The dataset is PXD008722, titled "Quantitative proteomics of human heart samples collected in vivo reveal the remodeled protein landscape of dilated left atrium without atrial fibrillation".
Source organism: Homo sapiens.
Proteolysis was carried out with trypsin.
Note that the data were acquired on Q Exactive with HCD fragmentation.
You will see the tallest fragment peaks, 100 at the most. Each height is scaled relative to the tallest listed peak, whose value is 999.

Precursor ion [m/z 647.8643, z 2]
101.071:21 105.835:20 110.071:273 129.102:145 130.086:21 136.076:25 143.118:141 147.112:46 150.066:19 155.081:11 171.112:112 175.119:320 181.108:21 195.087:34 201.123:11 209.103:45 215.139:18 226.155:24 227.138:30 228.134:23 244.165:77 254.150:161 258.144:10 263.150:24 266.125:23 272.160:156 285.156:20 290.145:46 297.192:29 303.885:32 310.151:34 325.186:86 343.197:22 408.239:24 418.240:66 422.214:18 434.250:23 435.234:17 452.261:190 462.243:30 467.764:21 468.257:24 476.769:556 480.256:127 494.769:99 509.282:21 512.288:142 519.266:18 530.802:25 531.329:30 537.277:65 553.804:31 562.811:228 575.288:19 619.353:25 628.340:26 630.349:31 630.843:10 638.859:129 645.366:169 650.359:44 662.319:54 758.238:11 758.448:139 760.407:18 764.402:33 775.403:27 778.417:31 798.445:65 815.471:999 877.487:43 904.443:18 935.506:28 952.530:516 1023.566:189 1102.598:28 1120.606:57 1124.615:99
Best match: GLTAHGINIKDR (confidence 99%)
Formula: C55H95N19O17; Monoisotopic mass: 1293.7153 Da; Precursor mass error: -1.0 ppm; Matched intensity: 87%; Bonds covered: 11 of 11; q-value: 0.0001; Protein: Probable cysteine--tRNA ligase, mitochondrial (CARS2, Q9HA77); Species: Homo sapiens
What each peak is: 110.071 = H immonium; 143.118 = a2; 171.112 = b2; 175.119 = y1; 181.108 = internal-AH-CO; 195.087 = internal-HG; 209.103 = internal-AH; 215.139 = internal-LT; 244.165 = a3; 254.150 = b3-H2O; 266.125 = internal-AHG; 272.160 = b3; 285.156 = internal-GIN; 290.145 = y2; 310.151 = internal-TAH; 325.186 = b4-H2O; 343.197 = b4; 408.239 = y7²⁺; 418.240 = y3; 422.214 = internal-HGIN; 452.261 = a5; 462.243 = b5-H2O; 467.764 = y8-H2O²⁺; 468.257 = y8-NH3²⁺; 476.769 = y8²⁺; 480.256 = b5; 509.282 = a6; 512.288 = y9²⁺; 519.266 = b6-H2O; 531.329 = y4; 537.277 = b6; 553.804 = y10-H2O²⁺; 562.811 = y10²⁺; 619.353 = y11²⁺; 628.340 = y5-NH3; 638.859 = prec-H2O²⁺; 645.366 = y5; 650.359 = b7; 758.448 = y6; 764.402 = b8; 798.445 = y7-NH3; 815.471 = y7; 877.487 = b9; 935.506 = y8-NH3; 952.530 = y8; 1023.566 = y9; 1102.598 = b11-H2O; 1120.606 = b11; 1124.615 = y10
Likely co-fragmented peptide: VQKHQAFEAELSANQSR (3+), giving 228.134 = b2; 575.288 = y5; 662.319 = y6; 775.403 = y7; 904.443 = y8